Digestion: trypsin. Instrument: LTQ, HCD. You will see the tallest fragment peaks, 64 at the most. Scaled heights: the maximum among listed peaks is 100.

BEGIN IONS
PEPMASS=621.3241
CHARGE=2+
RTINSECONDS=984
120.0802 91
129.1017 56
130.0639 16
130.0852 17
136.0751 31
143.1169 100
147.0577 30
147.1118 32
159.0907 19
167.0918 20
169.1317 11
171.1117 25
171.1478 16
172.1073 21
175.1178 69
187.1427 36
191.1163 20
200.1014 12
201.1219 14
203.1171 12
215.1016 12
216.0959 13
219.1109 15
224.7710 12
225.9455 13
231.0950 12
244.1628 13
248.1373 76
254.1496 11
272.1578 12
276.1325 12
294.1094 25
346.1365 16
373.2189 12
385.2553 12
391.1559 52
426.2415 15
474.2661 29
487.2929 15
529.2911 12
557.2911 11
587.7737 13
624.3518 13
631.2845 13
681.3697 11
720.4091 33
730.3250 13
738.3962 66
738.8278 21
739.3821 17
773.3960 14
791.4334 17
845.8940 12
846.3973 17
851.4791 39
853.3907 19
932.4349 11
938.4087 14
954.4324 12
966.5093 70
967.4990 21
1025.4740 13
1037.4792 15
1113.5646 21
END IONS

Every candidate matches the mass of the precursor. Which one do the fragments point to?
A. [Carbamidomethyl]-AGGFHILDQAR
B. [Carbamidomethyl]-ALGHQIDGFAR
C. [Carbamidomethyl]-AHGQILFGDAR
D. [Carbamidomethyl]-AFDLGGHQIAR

D, namely [Carbamidomethyl]-AFDLGGHQIAR.

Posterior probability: 0.85
Annotation: 120.0802 [immonium F] | 175.1178 [y1] | 248.1373 [a2] | 276.1325 [b2] | 391.1559 [b3] | 426.2415 [y8^2] | 487.2929 [y4] | 557.2911 [y10^2] | 624.3518 [y5] | 681.3697 [y6] | 738.3962 [y7] | 851.4791 [y8] | 966.5093 [y9] | 1113.5646 [y10]